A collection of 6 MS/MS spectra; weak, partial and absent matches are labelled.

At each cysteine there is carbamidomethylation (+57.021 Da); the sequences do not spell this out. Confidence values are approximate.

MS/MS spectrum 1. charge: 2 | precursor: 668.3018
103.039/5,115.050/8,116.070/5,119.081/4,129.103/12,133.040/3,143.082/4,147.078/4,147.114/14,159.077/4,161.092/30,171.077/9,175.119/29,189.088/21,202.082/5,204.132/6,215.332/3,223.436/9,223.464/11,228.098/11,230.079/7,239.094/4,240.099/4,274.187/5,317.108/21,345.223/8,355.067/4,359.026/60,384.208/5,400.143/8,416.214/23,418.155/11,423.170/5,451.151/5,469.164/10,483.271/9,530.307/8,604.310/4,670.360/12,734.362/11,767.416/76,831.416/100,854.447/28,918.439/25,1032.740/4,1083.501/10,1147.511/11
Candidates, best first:
  TSGGDSPGM[Oxidation]NAAVR: fair
  TSGGDSP[Oxidation]GMNAAVR: speculative
Positional isomers that this scan does not fully resolve.
Marked peaks for the leading candidate: y1+ 175.119, y2+ 274.187, y3+ 345.223, y5+ 530.307, y7+ 734.362, y8+ 831.416, y8++ 416.214, y9+ 918.439, y12+ 1147.511, b2+ 189.088, b5+ 418.155, y7-CH4SO+ 670.360, y8-CH4SO+ 767.416, y9-CH4SO+ 854.447, b2-H2O+ 171.077, b3-H2O+ 228.098, b5-H2O+ 400.143, a2+ 161.092, internal-GG 115.050, internal-AA 143.082, internal-SGG 202.082, internal-GGD 230.079, internal-SGGD 317.108

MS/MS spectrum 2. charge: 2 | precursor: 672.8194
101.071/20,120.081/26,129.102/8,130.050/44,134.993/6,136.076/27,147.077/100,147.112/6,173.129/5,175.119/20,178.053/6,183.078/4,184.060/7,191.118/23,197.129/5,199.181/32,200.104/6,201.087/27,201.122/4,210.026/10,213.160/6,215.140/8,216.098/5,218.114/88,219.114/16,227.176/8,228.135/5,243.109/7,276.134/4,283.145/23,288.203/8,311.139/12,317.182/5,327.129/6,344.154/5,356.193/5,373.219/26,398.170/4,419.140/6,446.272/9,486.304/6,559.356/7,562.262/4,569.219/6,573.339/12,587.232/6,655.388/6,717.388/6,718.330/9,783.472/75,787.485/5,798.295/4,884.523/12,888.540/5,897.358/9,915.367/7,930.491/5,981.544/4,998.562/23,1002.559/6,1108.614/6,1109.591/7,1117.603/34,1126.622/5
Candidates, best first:
  YFSESDSVLVAQ: firm
PTMs: none | Intensity explained: 45% | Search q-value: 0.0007 | Order not fixed by the main ion series: Y1-F2, E4-V8
Marked peaks: y1+ 147.077, y2+ 218.114, y3+ 317.182, b2+ 311.139, b3+ 398.170, b8+ 915.367, y1-NH3+ 130.050, y2-H2O+ 200.104, y2-NH3+ 201.087, b7-H2O+ 798.295, b8-H2O+ 897.358, a2+ 283.145, internal-VL 213.160, internal-SESD 419.140, imm Q 101.071, imm F 120.081, imm Y 136.076

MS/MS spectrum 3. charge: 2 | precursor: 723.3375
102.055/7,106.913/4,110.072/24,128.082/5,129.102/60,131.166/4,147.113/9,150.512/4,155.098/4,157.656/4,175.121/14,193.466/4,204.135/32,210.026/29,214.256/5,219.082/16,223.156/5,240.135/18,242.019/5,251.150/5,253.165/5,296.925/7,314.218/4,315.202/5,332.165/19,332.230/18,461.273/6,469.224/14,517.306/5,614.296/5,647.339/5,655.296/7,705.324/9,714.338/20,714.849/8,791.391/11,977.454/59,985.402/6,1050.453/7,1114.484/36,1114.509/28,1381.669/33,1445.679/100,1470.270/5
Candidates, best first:
  M[Oxidation]ALHGEGSGEEKGK: firm
PTMs: oxidation on M1 | Intensity explained: 69% | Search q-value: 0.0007 | Order not fixed by the main ion series: M1-A2, G5-E6, G7-S8, G9-E10
Marked peaks: y1+ 147.113, y2+ 204.135, y3+ 332.230, y4+ 461.273, y6+ 647.339, y8+ 791.391, y10+ 977.454, y11+ 1114.509, y12++ 614.296, b2+ 219.082, b3+ 332.165, b4+ 469.224, b6+ 655.296, b10+ 985.402, y1-H2O+ 129.102, y3-H2O+ 314.218, y3-NH3+ 315.202, b11-CH4SO+ 1050.453, p-H2O++ 714.338, p+ 1445.679, internal-LH-CO 223.156, internal-LH 251.150, imm E 102.055, imm H 110.072

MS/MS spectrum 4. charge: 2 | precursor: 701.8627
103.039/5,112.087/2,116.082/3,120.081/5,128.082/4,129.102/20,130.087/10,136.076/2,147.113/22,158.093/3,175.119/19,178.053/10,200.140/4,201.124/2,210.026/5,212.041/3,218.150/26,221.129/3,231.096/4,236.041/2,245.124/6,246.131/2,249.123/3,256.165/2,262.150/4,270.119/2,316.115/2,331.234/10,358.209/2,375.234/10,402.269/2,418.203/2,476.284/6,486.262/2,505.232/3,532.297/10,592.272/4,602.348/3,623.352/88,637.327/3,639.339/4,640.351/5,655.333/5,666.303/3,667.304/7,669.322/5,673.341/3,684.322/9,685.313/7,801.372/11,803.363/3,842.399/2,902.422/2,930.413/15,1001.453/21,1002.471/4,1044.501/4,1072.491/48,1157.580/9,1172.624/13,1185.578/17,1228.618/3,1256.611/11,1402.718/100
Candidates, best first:
  TEVRAEDEAALAK: firm
PTMs: none | Intensity explained: 59% | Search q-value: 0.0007 | Order not fixed by the main ion series: T1-E2, V3-R4, A5-D7
Marked peaks: y1+ 147.113, y2+ 218.150, y3+ 331.234, y4+ 402.269, y6+ 602.348, y11+ 1172.624, b2+ 231.096, b4+ 486.262, b7+ 801.372, b8+ 930.413, b9+ 1001.453, b10+ 1072.491, b11+ 1185.578, b12+ 1256.611, y1-H2O+ 129.102, y1-NH3+ 130.087, y2-H2O+ 200.140, y2-NH3+ 201.124, b6-NH3+ 669.322, a8+ 902.422, a10+ 1044.501, a11+ 1157.580, a12+ 1228.618, p+ 1402.718, internal-AAL 256.165, internal-AED 316.115, imm R-NH3 112.087

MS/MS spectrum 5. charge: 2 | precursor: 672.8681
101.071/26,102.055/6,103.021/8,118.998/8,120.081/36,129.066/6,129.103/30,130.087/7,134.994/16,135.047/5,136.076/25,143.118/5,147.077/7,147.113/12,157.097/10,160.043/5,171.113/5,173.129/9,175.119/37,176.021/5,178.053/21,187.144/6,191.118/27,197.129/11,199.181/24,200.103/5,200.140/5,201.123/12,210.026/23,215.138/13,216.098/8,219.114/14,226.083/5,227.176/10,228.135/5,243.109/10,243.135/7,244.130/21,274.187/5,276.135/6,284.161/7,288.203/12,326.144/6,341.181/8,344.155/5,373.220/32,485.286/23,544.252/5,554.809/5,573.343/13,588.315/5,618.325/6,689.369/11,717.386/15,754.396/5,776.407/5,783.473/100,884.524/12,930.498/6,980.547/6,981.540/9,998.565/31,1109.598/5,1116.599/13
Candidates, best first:
  AFQNTPLSLPTR: firm
PTMs: none | Intensity explained: 44% | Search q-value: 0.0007 | Order not fixed by the main ion series: A1-F2, P6-L7, S8-L9, P10-T11
Marked peaks: y1+ 175.119, y3+ 373.220, y5+ 573.343, y7+ 783.473, y8+ 884.524, y9+ 998.565, b2+ 219.114, y9-H2O+ 980.547, y9-NH3+ 981.540, y10-NH3+ 1109.598, y10-H2O++ 554.809, b5-H2O+ 544.252, b7-H2O+ 754.396, a2+ 191.118, internal-QNT-H2O 326.144, internal-QNT 344.155, imm Q 101.071, imm F 120.081

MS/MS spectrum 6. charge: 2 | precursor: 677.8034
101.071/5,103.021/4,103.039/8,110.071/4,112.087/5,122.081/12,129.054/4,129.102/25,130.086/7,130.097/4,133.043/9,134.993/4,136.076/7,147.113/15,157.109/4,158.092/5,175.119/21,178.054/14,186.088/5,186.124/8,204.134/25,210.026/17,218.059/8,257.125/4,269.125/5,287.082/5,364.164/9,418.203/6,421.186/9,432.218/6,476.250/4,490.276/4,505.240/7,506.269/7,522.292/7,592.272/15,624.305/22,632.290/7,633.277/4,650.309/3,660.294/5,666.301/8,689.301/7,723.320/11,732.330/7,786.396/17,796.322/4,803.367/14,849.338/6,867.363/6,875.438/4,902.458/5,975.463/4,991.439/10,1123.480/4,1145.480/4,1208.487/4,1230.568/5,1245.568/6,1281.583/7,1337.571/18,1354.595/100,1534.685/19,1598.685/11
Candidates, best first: none found

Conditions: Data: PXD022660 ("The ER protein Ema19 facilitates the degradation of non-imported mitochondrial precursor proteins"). Species in the dataset: Chlamydomonas reinhardtii and Saccharomyces cerevisiae. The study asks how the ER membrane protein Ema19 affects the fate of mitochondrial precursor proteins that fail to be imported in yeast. The protease here was trypsin. The instrument in this experiment was Q Exactive HF. The peak lists were processed by MaxQuant, which moves fragments of known charge to their 1+ m/z.